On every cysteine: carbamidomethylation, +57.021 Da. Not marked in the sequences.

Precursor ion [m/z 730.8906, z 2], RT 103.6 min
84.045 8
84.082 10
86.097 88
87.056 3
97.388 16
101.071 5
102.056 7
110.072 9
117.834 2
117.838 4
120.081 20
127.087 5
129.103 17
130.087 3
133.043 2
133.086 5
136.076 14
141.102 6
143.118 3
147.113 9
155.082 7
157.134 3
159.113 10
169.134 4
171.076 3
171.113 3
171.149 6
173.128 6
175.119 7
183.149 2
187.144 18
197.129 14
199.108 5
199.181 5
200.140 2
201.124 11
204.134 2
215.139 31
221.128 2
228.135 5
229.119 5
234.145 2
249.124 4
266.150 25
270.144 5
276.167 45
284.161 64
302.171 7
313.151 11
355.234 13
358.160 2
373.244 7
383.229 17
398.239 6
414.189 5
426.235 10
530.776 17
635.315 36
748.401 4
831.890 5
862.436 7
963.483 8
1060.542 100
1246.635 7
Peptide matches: {"LTSVPTNIPFDTR": "99%"}
Modifications: none; Calculated mass: 1459.7671 Da; Precursor error: -0.3 ppm; Share of listed intensity explained: 67%; Bond coverage: 9 of 12; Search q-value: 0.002; Neutral mass: 1459.767 Da; Peptide ends: one end was not made by the enzyme; Residues whose order the peaks leave open: L1-T2, P9-D11
Peak annotations:
175.119	y1
276.167	y2
635.315	y5
748.401	y6
862.436	y7
963.483	y8
1060.542	y9
530.776	y9++
1246.635	y11
215.139	b2
302.171	b3
197.129	b2-H2O
284.161	b3-H2O
383.229	b4-H2O
187.144	a2
171.113	internal PT-CO
199.108	internal PT
200.140	internal NI-CO
228.135	internal NI
313.151	internal PTN
426.235	internal PTNI
86.097	immonium L/I
87.056	immonium N
120.081	immonium F

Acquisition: The sample was prepared from Homo sapiens. The sample: material: liver tissue; extract: insoluble fraction (RIPA pellet re-extraction). The peptides result from digestion with trypsin. Instrument = Q Exactive Plus; fragmentation = HCD.